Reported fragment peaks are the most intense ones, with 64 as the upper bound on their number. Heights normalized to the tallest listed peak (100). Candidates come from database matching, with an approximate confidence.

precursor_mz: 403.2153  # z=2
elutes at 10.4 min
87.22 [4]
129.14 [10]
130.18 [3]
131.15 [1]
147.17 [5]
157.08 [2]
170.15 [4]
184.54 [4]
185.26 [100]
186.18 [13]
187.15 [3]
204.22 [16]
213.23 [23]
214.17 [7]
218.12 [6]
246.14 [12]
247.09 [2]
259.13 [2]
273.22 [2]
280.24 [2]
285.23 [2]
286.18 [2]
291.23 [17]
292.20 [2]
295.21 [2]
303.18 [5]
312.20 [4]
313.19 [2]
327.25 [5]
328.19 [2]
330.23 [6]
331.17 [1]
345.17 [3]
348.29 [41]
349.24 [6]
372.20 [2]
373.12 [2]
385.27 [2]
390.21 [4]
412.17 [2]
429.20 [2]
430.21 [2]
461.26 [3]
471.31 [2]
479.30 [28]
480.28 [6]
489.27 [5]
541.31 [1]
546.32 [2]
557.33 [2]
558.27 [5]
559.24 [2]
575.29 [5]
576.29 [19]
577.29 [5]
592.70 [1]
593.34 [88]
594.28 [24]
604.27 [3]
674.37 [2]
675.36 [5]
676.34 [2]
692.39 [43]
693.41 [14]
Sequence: IVNMGSGK (confidence 0.99)
Mods: none
Elemental formula: C33H60N10O11S
Monoisotopic mass: 804.4164 Da
Bond coverage: 7 of 7
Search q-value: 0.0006
Measured neutral mass: 804.416 Da
Order not shown by the fragments: none
Ion assignments: 185.26 = a2; 593.34 = y6; 692.39 = y7; 348.29 = y4; 479.30 = y5; 594.28 = y6 isotope; 213.23 = b2; 576.29 = y6-NH3; 291.23 = y3; 204.22 = y2; 693.41 = y7 isotope; 129.14 = y1-H2O; 330.23 = y4-H2O; 480.28 = y5 isotope; 327.25 = b3; 147.17 = y1; 675.36 = y7-NH3; 575.29 = y6-H2O; 577.29 = y6-NH3 isotope; 461.26 = y5-H2O; 273.22 = y3-H2O; 674.37 = y7-H2O; 676.34 = y7-NH3 isotope

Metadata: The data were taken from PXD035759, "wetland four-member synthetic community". Experimental condition: organism: Ruminiclostridium cellulolyticum + Desulfovibrio vulgaris + Methanospirillum hungatei + Methanosaeta concilii; strain: H10 + Hildenborough + JF-1 + GP6; material: cells (quad-culture cell pellet); medium: modified VM medium with 10 g/L cellulose. The sample was digested using trypsin. Fragmentation: HCD; instrument: LTQ Orbitrap Elite. Fragment m/z values are accurate only to about 0.5.